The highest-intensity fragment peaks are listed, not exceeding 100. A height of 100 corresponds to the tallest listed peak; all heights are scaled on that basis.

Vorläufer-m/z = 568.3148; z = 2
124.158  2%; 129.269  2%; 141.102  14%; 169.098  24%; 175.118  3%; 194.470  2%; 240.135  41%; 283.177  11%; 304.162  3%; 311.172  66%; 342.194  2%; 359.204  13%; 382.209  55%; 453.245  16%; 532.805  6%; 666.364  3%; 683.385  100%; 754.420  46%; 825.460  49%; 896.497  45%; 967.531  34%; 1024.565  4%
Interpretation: APAAAASPPRAR - fairly high
Modifications: none; Elemental formula: C48H82N18O14; Calculated monoisotopic mass: 1134.6258 Da; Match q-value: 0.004; Protein match: Multiple C2 and transmembrane domain-containing protein isoform X1 (LOC118279182, A0A9R0DI26); Position in protein: 30-41; Measured neutral mass: 1134.615 Da; Termini: one end was not made by the enzyme
Assignments: 141.102 -> a2; 169.098 -> b2; 175.118 -> y1; 240.135 -> b3; 283.177 -> a4; 311.172 -> b4; 382.209 -> b5; 453.245 -> b6; 532.805 -> y11²⁺; 666.364 -> y6-NH3; 683.385 -> y6; 754.420 -> y7; 825.460 -> y8; 896.497 -> y9; 967.531 -> y10

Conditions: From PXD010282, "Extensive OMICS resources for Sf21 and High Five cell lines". Organisms in this study: Spodoptera frugiperda and Trichoplusia ni. Conditions of this sample: strain: High Five; material: cells; extract: tryptic peptides, high pH reversed-phase prefractionated; method: MaxQuant Andromeda peak list, HCD FTMS. The protease here was trypsin. The software merged each recognised isotope cluster into one peak at charge 1.